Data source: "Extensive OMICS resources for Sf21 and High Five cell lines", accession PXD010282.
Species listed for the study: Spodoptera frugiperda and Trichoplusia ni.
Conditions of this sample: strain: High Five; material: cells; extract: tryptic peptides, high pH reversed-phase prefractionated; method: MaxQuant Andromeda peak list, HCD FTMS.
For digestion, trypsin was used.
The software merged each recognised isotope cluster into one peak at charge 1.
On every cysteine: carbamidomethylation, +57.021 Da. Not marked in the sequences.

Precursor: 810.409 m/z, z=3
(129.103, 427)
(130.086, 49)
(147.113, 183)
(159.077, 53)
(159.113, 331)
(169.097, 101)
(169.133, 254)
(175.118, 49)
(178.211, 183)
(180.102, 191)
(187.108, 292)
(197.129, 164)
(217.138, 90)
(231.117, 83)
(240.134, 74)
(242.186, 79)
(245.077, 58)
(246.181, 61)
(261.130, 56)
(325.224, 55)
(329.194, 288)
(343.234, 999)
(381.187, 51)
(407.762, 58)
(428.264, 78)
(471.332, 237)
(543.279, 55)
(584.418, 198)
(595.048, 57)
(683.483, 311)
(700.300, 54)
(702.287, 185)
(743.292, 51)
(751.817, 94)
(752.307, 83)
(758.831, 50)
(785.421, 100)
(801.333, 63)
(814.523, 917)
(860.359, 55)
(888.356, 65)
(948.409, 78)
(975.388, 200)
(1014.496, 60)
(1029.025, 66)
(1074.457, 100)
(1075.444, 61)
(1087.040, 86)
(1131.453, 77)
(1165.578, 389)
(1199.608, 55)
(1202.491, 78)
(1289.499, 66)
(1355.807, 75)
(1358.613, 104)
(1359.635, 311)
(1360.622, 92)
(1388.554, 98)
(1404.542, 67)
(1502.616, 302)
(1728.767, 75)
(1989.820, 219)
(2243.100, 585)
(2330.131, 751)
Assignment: VSADDEWRN[+0.9840]GAGENIMVIKPVK
ID confidence: 95%
Runners-up: none
Modifications: deamidation on N9 | Formula: C105H169N29O35S | Share of listed intensity explained: 70% | Backbone bonds with an ion: 15 of 21 | Protein: RNA polymerase II-associated protein 3 (LOC113502366, A0A7E5WHS3) | Location: 271-292 | Taxon: Trichoplusia ni
Annotated peaks:
129.103	y1-H2O
130.086	y1-NH3
147.113	y1
159.077	int. SA
159.113	a2
169.097	b2-H2O
169.133	int. PV-CO
187.108	b2
197.129	int. PV
231.117	int. MV
240.134	b3-H2O
242.186	int. IK
245.077	int. DE
246.181	y2
325.224	y3-H2O
343.234	y3
407.762	y7²⁺
471.332	y4
584.418	y5
683.483	y6
743.292	b14-NH3²⁺
751.817	b14²⁺
814.523	y7
1029.025	y18²⁺
1074.457	b9
1131.453	b10
1165.578	y21²⁺
1202.491	b11
1388.554	b13
1502.616	b14
2243.100	y20
2330.131	y21